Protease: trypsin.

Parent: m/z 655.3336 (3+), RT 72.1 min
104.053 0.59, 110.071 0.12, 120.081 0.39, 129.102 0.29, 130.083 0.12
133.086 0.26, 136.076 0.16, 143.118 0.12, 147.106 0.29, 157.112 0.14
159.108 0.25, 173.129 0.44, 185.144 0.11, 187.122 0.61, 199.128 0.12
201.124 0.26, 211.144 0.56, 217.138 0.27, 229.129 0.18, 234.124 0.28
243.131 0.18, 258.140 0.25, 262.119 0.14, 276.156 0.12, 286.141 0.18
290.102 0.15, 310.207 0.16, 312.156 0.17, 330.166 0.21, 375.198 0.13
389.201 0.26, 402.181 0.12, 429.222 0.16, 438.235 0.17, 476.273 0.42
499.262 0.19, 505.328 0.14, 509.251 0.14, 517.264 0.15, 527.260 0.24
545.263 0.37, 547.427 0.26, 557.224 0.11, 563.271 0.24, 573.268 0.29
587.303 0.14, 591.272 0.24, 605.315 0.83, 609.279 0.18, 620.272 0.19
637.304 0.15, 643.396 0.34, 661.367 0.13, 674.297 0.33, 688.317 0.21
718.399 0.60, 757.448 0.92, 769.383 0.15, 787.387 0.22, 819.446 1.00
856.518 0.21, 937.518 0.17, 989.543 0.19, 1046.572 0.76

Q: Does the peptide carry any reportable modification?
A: No, nothing to report.

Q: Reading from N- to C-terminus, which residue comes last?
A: Lysine, i.e. K.

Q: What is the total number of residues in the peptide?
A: 19 residues long.

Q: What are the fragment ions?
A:
819.446 → y7
605.315 → y5
1046.572 → y10
718.399 → y6
104.053 → immonium M
476.273 → y4
674.297 → b7
129.102 → y1-18
787.387 → b8
330.166 → internal-IES
989.543 → y9
286.141 → internal-DLG
312.156 → internal-IES-18
769.383 → b8-18
587.303 → y5-18
276.156 → y2

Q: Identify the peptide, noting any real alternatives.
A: VSSDLGDLMGGLTIESLEK
How sure: 99%
Lower-ranked matches: none in contention

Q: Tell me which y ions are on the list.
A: y2, y4, y5, y6, y7, y9 and y10.

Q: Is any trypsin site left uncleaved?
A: No, none.